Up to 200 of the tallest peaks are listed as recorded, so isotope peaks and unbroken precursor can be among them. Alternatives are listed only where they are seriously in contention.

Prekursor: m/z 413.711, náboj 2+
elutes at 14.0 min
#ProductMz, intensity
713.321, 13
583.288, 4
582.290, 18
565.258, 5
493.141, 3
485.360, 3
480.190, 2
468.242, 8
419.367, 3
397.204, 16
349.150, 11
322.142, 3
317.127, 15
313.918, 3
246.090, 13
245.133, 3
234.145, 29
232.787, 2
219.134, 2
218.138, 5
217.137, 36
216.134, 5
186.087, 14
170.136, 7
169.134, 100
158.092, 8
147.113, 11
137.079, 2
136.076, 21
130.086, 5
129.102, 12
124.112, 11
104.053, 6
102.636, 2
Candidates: {"LMNAYSK": 0.99}
Molecular formula: C36H59N9O11S | Bonds covered: 6 of 6 | Measured neutral mass: 825.407 Da | Stretches of unproven order: none
Peak labels:
imm. M: 104.05
y1-H2O: 129.10
y1-NH3: 130.09
imm. Y: 136.08
imm. Y isotope: 137.08
y1: 147.11
internal NA-CO: 158.09
internal NA: 186.09
y2-H2O: 216.13
a2: 217.14
a2 isotope: 218.14
y2: 234.15
b2: 245.13
internal MN: 246.09
internal MNA: 317.13
internal AYS: 322.14
internal NAY: 349.15
y3: 397.20
y4: 468.24
internal MNAY: 480.19
y5-NH3: 565.26
y5: 582.29
y5 isotope: 583.29
y6: 713.32

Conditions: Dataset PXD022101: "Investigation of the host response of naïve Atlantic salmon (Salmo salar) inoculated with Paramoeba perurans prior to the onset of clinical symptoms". The sample material stems from Salmo salar. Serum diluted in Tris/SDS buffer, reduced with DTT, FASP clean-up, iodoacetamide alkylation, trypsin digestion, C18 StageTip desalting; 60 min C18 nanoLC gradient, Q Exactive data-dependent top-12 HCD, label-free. Enzyme used for proteolysis: trypsin. The mass spectrometer used was Q Exactive, with HCD as the fragmentation method.